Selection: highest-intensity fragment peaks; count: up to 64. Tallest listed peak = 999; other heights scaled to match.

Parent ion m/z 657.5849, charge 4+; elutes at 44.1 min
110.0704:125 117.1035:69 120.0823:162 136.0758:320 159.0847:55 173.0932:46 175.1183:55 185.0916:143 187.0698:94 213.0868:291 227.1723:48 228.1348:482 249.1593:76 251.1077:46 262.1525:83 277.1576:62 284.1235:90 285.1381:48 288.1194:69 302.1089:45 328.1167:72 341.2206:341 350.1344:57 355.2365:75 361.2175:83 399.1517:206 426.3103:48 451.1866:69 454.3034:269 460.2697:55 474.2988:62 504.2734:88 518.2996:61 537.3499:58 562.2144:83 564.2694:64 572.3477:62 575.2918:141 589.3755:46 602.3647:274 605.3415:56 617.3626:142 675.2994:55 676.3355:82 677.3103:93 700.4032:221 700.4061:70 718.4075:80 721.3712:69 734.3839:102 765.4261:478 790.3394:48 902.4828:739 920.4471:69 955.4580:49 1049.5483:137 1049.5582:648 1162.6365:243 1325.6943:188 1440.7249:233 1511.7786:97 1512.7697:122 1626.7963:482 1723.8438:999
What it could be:
1. VQLLYTADPDADYLFHYQIVSR, secure
Chemical formula: C122H179N29O36; Calculated monoisotopic mass: 2626.3068 Da; Cleavages seen: 19 of 21; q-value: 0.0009; From protein: TEP1-F (Q8IT76); Taxon: Ornithodoros moubata; Order not fixed by the main ion series: V1-Q2, A7-D8
Annotated peaks: 110.0704 is imm(H) | 120.0823 is imm(F) | 136.0758 is imm(Y) | 173.0932 is int. TA | 175.1183 is y1 | 185.0916 is int. DP-CO | 187.0698 is int. AD | 213.0868 is int. DP | 228.1348 is b2 | 262.1525 is y2 | 284.1235 is int. ADP | 288.1194 is int. TAD | 328.1167 is int. DPD | 341.2206 is b3 | 350.1344 is int. ADY | 355.2365 is int. QLL | 361.2175 is y3 | 399.1517 is int. ADPD | 426.3103 is a4 | 454.3034 is b4 | 474.2988 is y4 | 518.2996 is int. QLLY | 562.2144 is int. PDADY | 575.2918 is y14 3+ | 602.3647 is y5 | 617.3626 is b5 | 675.2994 is int. PDADYL | 700.4032 is b6-H2O | 718.4075 is b6 | 765.4261 is y6 | 902.4828 is y7 | 955.4580 is y16 2+ | 1049.5483 is y8 | 1162.6365 is y9 | 1325.6943 is y10 | 1440.7249 is y11 | 1511.7786 is y12 | 1512.7697 is y12 isotope | 1626.7963 is y13 | 1723.8438 is y14

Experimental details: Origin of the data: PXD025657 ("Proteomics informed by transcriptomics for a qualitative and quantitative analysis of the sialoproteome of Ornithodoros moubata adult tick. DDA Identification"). The sample was prepared from Ornithodoros moubata. Saliva pooled per sample, in-solution trypsin digestion after DTT reduction and iodoacetamide alkylation; nanoLC C18 gradient 7-40% ACN over 45 min; TripleTOF 6600+ in DDA positive mode. Proteolytic enzyme: trypsin. Acquired on TripleTOF 6600.